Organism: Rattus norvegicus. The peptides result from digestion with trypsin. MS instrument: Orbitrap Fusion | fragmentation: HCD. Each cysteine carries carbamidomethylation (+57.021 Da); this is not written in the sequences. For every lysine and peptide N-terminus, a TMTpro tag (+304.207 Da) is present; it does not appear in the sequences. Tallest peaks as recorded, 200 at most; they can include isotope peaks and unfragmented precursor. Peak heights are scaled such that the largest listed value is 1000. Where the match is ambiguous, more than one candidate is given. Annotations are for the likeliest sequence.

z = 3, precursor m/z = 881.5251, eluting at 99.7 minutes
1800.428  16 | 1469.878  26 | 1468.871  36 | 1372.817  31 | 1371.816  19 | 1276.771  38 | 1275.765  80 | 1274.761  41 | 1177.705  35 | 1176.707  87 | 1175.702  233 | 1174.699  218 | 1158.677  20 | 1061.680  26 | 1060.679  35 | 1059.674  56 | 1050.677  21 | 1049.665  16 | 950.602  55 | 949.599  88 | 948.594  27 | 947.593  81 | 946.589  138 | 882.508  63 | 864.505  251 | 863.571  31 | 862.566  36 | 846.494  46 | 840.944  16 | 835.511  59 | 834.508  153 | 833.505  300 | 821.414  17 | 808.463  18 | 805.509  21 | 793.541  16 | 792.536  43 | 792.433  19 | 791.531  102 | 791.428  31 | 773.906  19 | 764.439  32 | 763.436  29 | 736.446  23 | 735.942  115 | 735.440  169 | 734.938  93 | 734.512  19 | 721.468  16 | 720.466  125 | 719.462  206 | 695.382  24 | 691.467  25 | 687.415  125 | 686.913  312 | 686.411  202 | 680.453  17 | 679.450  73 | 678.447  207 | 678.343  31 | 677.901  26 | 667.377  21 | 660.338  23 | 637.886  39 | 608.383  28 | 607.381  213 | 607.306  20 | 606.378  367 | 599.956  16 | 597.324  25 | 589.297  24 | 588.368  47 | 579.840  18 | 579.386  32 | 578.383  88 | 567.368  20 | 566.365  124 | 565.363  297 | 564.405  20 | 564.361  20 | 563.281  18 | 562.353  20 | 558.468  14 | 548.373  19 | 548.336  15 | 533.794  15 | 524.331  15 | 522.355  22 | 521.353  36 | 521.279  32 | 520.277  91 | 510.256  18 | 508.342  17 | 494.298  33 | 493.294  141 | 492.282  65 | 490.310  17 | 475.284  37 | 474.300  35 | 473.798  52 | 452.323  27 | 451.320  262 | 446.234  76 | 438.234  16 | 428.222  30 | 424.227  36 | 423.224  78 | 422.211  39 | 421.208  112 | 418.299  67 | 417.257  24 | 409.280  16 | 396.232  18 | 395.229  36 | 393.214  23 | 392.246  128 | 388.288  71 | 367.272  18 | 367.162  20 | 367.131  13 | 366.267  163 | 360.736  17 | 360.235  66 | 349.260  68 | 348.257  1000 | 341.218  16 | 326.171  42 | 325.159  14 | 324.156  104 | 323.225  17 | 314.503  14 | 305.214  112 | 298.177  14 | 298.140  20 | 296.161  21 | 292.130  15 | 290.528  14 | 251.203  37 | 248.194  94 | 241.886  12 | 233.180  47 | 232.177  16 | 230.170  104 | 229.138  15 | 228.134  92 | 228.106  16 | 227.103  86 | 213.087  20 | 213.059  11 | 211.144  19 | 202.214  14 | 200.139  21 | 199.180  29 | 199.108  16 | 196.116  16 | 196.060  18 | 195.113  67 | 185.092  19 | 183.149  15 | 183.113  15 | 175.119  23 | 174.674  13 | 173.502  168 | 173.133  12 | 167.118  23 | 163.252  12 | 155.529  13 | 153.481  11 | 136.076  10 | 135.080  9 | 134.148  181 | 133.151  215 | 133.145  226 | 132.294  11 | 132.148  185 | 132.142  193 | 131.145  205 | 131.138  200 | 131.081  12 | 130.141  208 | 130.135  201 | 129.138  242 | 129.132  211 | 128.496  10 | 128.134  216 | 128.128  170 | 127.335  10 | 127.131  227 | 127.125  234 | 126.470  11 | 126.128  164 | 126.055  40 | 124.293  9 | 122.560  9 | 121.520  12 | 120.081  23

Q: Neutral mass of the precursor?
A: Using (m/z − 1.00728) × 3, the mass is 2641.553 Da.

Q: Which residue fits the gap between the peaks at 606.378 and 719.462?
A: The spacing of 113.084 matches leucine or isoleucine (L/I), whose residue mass is 113.084.

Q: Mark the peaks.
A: y1 (451.320); y2 (565.363); y3 (678.447); y4 (791.531); y5 (862.566); y6 (949.599); y9 (1274.761); y9²⁺ (637.886); y10 (1371.816); y10²⁺ (686.411); y11 (1468.871); y11²⁺ (734.938); b1 (392.246); b2 (493.294); b3 (606.378); b4 (719.462); b5 (833.505); b6 (946.589); b7 (1059.674); b8 (1174.699); y2-NH3 (548.336); y10-NH3²⁺ (677.901); b2-H2O (475.284); b3-H2O (588.368); a3 (578.383); a4 (691.467); a5 (805.509); internal-PPE (324.156); internal-LDP (326.171); internal-IIN (341.218); internal-PPPE (421.208); internal-LDPP (423.224); internal-PPEVS (510.256); internal-PPPEV (520.277); internal-PEVSAL (597.324); internal-PPPEVS (607.306); tag ion (305.214); reporter ion (126.128); reporter ion (127.125); reporter ion (127.131); reporter ion (128.128); reporter ion (128.134); reporter ion (129.132); reporter ion (129.138); reporter ion (130.135); reporter ion (130.141); reporter ion (131.138); reporter ion (131.145); reporter ion (132.142); reporter ion (132.148); reporter ion (133.145); reporter ion (133.151); reporter ion (134.148); internal-PPE M+1 (325.159); internal-PPPE M+1 (422.211); internal-LDPP M+1 (424.227); y1 M+1 (452.323); b2 M+1 (494.298); internal-PPPEV M+1 (521.279); y2 M+1 (566.365); y2 M+2 (567.368); a3 M+1 (579.386); b3 M+1 (607.381); b3 M+2 (608.383); y3 M+1 (679.450); y3 M+2 (680.453); y10²⁺ M+1 (686.913); y10²⁺ M+2 (687.415); b4 M+1 (720.466); b4 M+2 (721.468); y4 M+1 (792.536); y4 M+2 (793.541); b5 M+1 (834.508); b5 M+2 (835.511); y5 M+1 (863.571); b6 M+1 (947.593); b6 M+2 (948.594); y6 M+1 (950.602); b7 M+1 (1060.679); b7 M+2 (1061.680); b8 M+1 (1175.702); b8 M+2 (1176.707); b8 M+3 (1177.705); y10 M+1 (1372.817); y11 M+1 (1469.878)

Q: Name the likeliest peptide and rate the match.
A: STIINLLDPPPEVSALINK, probability 0.99

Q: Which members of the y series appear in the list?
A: y1, y2, y3, y4, y5, y6, y9, y10 and y11.